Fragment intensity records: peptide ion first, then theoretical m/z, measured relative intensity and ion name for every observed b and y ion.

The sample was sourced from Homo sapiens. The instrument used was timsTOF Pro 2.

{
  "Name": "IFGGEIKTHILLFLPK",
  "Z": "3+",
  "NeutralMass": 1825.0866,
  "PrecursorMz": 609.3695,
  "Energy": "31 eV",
  "msms": [[244.166, 66, "y2"], [261.160, 11, "b2"], [318.181, 14, "b3"], [357.250, 34, "y3"], [492.269, 66, "b9^2"], [504.318, 100, "y4"], [541.342, 21, "y9^2"], [548.811, 13, "b10^2"], [605.353, 24, "b11^2"], [605.390, 11, "y10^2"], [617.402, 10, "y5"], [661.895, 28, "b12^2"], [661.932, 24, "y11^2"], [730.486, 22, "y6"], [745.424, 20, "b7"], [754.964, 44, "y13^2"], [783.474, 59, "y14^2"], [843.570, 23, "y7"], [857.009, 26, "y15^2"], [980.629, 12, "y8"], [983.531, 46, "b9"], [1081.677, 11, "y9"], [1096.615, 10, "b10"], [1209.699, 30, "b11"], [1322.783, 11, "b12"], [1469.851, 20, "b13"]]
}

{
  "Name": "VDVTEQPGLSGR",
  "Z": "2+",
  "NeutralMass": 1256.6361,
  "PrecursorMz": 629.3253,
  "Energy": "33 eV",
  "msms": [[215.103, 15, "b2"], [232.140, 57, "y2"], [314.171, 20, "b3"], [319.172, 11, "y3"], [415.219, 24, "b4"], [432.257, 3, "y4"], [489.278, 28, "y5"], [544.261, 18, "b5"], [586.331, 100, "y6"], [672.320, 12, "b6"], [714.389, 25, "y7"], [826.394, 14, "b8"], [843.432, 26, "y8"], [939.478, 3, "b9"], [944.480, 49, "y9"], [1026.510, 3, "b10"], [1043.548, 10, "y10"], [1158.575, 3, "y11"]]
}

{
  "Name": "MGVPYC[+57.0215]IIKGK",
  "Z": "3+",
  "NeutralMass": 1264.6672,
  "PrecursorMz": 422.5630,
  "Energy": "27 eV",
  "msms": [[288.138, 52, "b3"], [332.229, 52, "y3"], [445.313, 100, "y4"], [708.284, 98, "b6"], [881.491, 48, "y7"]]
}

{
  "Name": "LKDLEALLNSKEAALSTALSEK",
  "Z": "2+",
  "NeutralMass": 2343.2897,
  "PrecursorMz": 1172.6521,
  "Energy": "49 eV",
  "msms": [[547.309, 91, "y5"], [670.377, 100, "b6"], [735.388, 22, "y7"], [783.461, 50, "b7"], [1097.620, 26, "b10"], [1119.589, 24, "y11"], [1354.758, 48, "b12"]]
}

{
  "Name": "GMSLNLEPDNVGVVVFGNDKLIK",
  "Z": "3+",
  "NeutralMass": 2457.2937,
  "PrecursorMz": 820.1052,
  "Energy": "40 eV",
  "msms": [[189.069, 17, "b2"], [260.197, 33, "y2"], [276.101, 55, "b3"], [373.281, 7, "y3"], [389.185, 30, "b4"], [467.771, 41, "y8^2"], [501.376, 33, "y4"], [503.228, 22, "b5"], [517.306, 55, "y9^2"], [566.840, 15, "y10^2"], [616.312, 47, "b6"], [616.403, 13, "y5"], [644.885, 34, "y12^2"], [730.446, 16, "y6"], [745.355, 51, "b7"], [751.440, 31, "y14^2"], [787.467, 46, "y7"], [808.954, 22, "y15^2"], [857.480, 100, "y16^2"], [922.002, 57, "y17^2"], [934.536, 51, "y8"], [957.435, 28, "b9"], [978.544, 25, "y18^2"], [1033.604, 50, "y9"], [1035.565, 24, "y19^2"], [1071.478, 17, "b10"], [1092.107, 27, "y20^2"], [1132.672, 49, "y10"], [1135.623, 8, "y21^2"], [1227.567, 16, "b12"], [1231.741, 27, "y11"], [1288.762, 69, "y12"], [1326.636, 18, "b13"], [1387.831, 6, "y13"], [1501.874, 7, "y14"], [1616.901, 15, "y15"]]
}

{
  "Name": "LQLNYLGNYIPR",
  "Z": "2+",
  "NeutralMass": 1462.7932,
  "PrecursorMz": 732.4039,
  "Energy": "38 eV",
  "msms": [[242.150, 24, "b2"], [272.172, 24, "y2"], [355.234, 9, "b3"], [385.256, 20, "y3"], [469.277, 22, "b4"], [548.319, 27, "y4"], [632.340, 10, "b5"], [662.362, 55, "y5"], [719.383, 100, "y6"], [745.424, 11, "b6"], [832.468, 71, "y7"], [995.531, 20, "y8"], [1079.552, 4, "b9"], [1109.574, 64, "y9"], [1192.636, 10, "b10"], [1222.658, 85, "y10"], [1350.716, 27, "y11"]]
}

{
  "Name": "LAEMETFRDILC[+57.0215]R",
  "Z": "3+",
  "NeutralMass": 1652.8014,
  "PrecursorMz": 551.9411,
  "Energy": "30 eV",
  "msms": [[314.171, 80, "b3"], [448.234, 73, "y3"], [490.261, 47, "y7^2"], [540.785, 41, "y8^2"], [561.318, 100, "y4"], [605.306, 57, "y9^2"], [670.826, 49, "y10^2"], [735.347, 80, "y11^2"], [770.866, 45, "y12^2"], [1206.582, 43, "b10"]]
}